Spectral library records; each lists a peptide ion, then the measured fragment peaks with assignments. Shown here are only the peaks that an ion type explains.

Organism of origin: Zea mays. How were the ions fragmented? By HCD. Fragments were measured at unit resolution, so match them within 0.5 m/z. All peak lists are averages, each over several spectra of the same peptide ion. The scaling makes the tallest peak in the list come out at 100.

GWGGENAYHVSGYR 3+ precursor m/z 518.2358
136.1 = 23 "immonium Y"
158.1 = 12 "y1-NH3"
159.2 = 18 "immonium W"
175.1 = 22 "y1"
216.2 = 94 "a2"
226.2 = 15 "b2-H2O"
244.2 = 48 "b2"
301.2 = 15 "b3"
359.8 = 25 "y6^2"
395.3 = 14 "y3"
441.3 = 14 "y7^2"
482.3 = 63 "y4"
483.3 = 12 "y4+i"
533.9 = 22 "y9^2"
581.4 = 66 "y5"
582.4 = 14 "y5+i"
626.9 = 14 "y11^2"
655.5 = 79 "y12^2"
701.5 = 13 "y6-NH3"
718.4 = 100 "y6"
719.4 = 21 "y6+i"
881.5 = 60 "y7"
882.5 = 18 "y7+i"
952.6 = 23 "y8"
ID confidence: firm

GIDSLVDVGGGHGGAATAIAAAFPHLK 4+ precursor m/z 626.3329
143.2 = 100 "a2"
171.2 = 22 "b2"
397.4 = 16 "y3"
494.4 = 69 "y4"
495.4 = 23 "y4+i"
641.5 = 22 "y5"
712.5 = 36 "y6"
783.5 = 58 "y7"
784.5 = 21 "y7+i"
852.8 = 19 "y19^2"
854.6 = 68 "y8"
855.6 = 45 "y8+i"
959.8 = 27 "y21^2"
967.7 = 17 "y9"
1009.3 = 16 "y22^2"
ID confidence: firm